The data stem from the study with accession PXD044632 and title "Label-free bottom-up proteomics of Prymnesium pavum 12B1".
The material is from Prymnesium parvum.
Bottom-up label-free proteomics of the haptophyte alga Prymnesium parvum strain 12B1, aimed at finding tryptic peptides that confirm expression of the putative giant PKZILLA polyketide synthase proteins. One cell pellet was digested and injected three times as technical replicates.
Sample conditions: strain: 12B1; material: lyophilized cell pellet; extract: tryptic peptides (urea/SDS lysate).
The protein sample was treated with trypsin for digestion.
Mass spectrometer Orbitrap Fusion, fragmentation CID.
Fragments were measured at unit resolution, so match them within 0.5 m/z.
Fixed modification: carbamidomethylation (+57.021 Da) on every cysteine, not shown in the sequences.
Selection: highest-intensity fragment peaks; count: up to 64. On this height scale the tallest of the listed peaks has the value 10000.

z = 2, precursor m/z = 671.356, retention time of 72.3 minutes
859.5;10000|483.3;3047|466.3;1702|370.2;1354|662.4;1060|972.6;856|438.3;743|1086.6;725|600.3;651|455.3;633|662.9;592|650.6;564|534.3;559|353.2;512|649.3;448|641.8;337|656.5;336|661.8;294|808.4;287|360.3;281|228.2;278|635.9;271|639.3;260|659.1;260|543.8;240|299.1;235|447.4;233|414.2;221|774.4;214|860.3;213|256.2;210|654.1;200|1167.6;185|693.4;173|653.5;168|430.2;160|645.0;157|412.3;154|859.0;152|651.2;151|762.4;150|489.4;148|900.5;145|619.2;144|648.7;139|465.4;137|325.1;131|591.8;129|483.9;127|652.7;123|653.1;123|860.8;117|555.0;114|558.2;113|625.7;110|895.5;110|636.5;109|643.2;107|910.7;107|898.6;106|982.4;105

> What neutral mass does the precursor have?
Computed: 1340.697 Da. Method: (m/z − 1.00728) × 2.

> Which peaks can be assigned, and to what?
360.3 -> y3+ +GQR, 447.4 -> y4+ +S, 534.3 -> y5+ +S, 649.3 -> y6+ +D, 859.5 -> y8+ +PL, 972.6 -> y9+ +L, 1086.6 -> y10+ +N, 543.8 -> y10++, 600.3 -> y11++ +L, 635.9 -> y12++ +A, 256.2 -> b3+ +AAL, 370.2 -> b4+ +N, 483.3 -> b5+ +L, 808.4 -> b8+ +PLD, 353.2 -> b4-NH3+, 466.3 -> b5-NH3+, 228.2 -> a3+, 455.3 -> a5+, 662.4 -> precursor-H2O++, 860.3 -> y8+ isotope

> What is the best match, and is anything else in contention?
AALNLPLDSSGQR
Posterior probability: 99%

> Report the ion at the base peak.
The ion observed at m/z 859.5 is y8+. It represents the last 8 residues (PLDSSGQR), charge 1+.

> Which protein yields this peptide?
Uncharacterized protein (AB1Y20_021734, A0AB34JN27), residues 30 to 42.